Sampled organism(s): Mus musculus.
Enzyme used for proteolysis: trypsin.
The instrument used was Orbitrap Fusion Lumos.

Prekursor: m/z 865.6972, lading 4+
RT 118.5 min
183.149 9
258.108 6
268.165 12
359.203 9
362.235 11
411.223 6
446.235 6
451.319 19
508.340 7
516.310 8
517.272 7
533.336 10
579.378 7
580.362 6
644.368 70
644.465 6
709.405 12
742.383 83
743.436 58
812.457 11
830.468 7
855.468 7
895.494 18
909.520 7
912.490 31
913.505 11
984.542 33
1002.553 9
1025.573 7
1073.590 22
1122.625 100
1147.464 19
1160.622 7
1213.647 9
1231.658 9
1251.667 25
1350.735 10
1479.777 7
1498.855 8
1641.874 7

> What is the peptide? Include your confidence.
(tmtpro)-GPGQVSTAASALS(ph)LDLQEVEPLGLPQASPSR (0.98)

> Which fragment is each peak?
1122.625: y11, 742.383: y7, 644.368: b4, 743.436: b5, 984.542: b8-H2O, 912.490: y9, 1251.667: y12, 1073.590: b9, 268.165: int(PLG), 362.235: b1, 812.457: b6-H2O, 913.505: b7-H2O, 1350.735: y13, 1231.658: b11, 1002.553: b8, 359.203: y3, 1213.647: b11-H2O, 516.310: b3, 830.468: b6, 855.468: y8, 1479.777: y14, 517.272: y5, 1025.573: y10, 1160.622: b10, 1641.874: b15-H3PO4, 446.235: y4, 258.108: int(QE)